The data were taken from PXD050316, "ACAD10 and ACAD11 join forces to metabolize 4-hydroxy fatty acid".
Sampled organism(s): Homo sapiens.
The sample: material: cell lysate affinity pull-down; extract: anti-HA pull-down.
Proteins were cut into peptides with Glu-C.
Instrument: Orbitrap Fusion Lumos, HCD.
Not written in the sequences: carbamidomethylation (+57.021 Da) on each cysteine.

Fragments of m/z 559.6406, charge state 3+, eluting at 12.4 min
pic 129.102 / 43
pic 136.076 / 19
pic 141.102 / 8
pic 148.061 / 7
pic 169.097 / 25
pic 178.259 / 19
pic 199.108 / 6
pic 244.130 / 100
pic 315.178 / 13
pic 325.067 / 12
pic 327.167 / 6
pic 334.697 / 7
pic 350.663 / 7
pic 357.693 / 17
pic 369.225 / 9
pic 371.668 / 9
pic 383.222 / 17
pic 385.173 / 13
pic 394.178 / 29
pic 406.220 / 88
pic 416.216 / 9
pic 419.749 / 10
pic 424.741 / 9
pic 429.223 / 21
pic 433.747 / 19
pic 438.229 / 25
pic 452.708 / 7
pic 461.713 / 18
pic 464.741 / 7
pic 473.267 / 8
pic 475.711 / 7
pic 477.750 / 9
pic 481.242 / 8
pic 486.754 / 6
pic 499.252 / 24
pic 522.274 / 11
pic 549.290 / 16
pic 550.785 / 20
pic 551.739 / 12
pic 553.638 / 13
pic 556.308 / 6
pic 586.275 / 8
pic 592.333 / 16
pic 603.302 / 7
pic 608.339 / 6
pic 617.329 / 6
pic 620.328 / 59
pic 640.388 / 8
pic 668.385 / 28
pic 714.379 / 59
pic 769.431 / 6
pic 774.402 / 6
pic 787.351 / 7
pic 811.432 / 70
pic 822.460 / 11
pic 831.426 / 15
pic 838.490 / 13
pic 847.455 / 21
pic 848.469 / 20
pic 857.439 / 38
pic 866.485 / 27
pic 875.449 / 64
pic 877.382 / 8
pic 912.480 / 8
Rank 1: SPRKGAAPTPPGKTGPSA (prob. 0.90)
Theoretical neutral mass: 1675.9006 Da
Precursor mass error: -0.4 ppm
Bonds covered: 5 of 17
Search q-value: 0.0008
Protein's organism: Homo sapiens
Precursor neutral mass: 1675.900 Da
Fragment ions: b7++ = 334.70; y8++ = 357.69; b8++ = 383.22; y9++ = 406.22; b9-H2O++ = 424.74; b9++ = 433.75; b10-H2O++ = 473.27; precursor-H2O+++ = 553.64; y7+ = 617.33; a7+ = 640.39; b7+ = 668.39; y8+ = 714.38; y9+ = 811.43; a9+ = 838.49; b9-H2O+ = 848.47; b9+ = 866.49; y10+ = 912.48